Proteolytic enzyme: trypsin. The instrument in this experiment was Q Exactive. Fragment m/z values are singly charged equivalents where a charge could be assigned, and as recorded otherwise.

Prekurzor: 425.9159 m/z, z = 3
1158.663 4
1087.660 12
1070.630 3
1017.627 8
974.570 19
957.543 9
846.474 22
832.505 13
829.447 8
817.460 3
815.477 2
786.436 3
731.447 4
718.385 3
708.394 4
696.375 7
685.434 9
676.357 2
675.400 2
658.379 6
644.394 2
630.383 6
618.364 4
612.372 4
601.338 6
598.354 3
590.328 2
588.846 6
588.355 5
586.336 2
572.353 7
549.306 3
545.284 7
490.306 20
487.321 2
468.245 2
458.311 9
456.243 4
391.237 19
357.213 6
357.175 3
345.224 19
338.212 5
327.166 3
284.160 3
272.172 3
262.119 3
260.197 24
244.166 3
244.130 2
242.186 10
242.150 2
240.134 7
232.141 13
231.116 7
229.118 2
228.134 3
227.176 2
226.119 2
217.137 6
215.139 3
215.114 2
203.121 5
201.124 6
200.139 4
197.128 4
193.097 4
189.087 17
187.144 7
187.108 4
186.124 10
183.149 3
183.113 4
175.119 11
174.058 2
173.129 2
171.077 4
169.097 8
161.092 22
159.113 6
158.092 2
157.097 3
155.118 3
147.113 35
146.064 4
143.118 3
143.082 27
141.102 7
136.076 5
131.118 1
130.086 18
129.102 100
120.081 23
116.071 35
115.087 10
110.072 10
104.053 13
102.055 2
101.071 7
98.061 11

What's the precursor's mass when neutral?
That works out to 1274.726 Da: (m/z − 1.00728) × 3.

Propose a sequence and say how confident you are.
STLKDLQVMLK
Confidence: confident

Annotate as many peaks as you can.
{"y1": 147.113, "y2": 260.197, "y3": 391.237, "y4": 490.306, "y5": 618.364, "y6": 731.447, "y7": 846.474, "y8": 974.570, "y9": 1087.660, "b2": 189.087, "b6": 658.379, "b7": 786.436, "y1-H2O": 129.102, "y1-NH3": 130.086, "y2-H2O": 242.186, "y5-NH3": 601.338, "y7-NH3": 829.447, "y8-NH3": 957.543, "y9-NH3": 1070.630, "y10-NH3++": 586.336, "b2-H2O": 171.077, "b3-H2O": 284.160, "a2": 161.092, "a6": 630.383, "internal-DLQ": 357.175, "internal-LKD": 357.213, "internal-DLQV": 456.243, "Imm-Q": 101.071, "Imm-M": 104.053}